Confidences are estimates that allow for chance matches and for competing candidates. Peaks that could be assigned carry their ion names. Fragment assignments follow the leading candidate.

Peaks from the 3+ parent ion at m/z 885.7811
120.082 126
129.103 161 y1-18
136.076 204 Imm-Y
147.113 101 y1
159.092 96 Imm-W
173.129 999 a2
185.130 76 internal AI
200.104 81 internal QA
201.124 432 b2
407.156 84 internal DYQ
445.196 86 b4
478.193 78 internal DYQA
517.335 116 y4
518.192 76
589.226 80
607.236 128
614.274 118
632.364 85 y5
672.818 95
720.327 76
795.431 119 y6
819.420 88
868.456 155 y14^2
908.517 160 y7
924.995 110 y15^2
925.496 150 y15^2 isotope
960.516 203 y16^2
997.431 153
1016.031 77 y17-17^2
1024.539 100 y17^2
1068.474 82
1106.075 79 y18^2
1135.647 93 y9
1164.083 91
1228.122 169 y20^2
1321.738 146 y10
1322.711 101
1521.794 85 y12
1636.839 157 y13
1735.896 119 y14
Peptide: TVEDYQAIVDAEWNILYDKLEK [99%]
Modified residues: none; Precursor mass error: +3.7 ppm; Bonds covered: 15 of 21; Taxon: Homo sapiens

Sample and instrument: Organism of origin: Homo sapiens. Fragmentation used: HCD.